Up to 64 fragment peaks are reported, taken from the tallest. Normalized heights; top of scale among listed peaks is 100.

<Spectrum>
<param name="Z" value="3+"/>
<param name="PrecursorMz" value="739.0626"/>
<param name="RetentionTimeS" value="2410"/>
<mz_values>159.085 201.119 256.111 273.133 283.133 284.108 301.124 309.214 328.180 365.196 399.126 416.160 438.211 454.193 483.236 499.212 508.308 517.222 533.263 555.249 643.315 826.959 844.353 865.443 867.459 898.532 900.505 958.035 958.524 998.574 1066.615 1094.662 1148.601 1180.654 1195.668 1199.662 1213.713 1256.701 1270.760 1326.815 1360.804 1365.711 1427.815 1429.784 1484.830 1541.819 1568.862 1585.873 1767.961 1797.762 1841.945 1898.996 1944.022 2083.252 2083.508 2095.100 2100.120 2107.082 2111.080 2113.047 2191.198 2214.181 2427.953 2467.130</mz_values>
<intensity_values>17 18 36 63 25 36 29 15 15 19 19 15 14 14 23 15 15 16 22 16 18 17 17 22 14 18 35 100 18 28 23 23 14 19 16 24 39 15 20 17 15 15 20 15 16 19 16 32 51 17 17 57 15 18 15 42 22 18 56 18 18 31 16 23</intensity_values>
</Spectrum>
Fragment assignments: 998.574 y9 | 1213.713 y11 +SK | 1326.815 y12 +L | 1427.815 y13 +T | 1585.873 y15 +AS | 900.505 y17++ +TL | 958.035 y18++ +D | 301.124 b2 +NW | 416.160 b3 +D | 517.222 b4 +T | 865.443 b15++ | 201.119 y2-H2O | 1195.668 y11-H2O | 1568.862 y15-NH3 | 284.108 b2-NH3 | 399.126 b3-NH3 | 499.212 b4-H2O | 273.133 a2 | 958.524 y18++ isotope
Proposed peptide: NWDTLASTLSKVREQLGPVT (high)
Elemental formula: C97H159N27O32
Share of listed intensity explained: 36%
Bond coverage: 9 of 19
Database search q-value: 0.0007
Precursor neutral mass: 2214.166 Da
Residues the ladder does not order: N1-W2, A6-S7, S10-K11, V12-Q15, L16-T20

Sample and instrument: Source species: Homo sapiens. Sample conditions: run type: fraction series; strain: IHW09013; material: HLA-homozygous B lymphoblastoid cells; medium: RPMI with 15% fetal bovine serum and sodium pyruvate; extract: HLA-DQ-bound peptides (SPVL3 antibody affinity eluate); fraction: RP-HPLC fraction 27. Peptides analyzed as is, no protease digest. Instrument = TripleTOF 5600.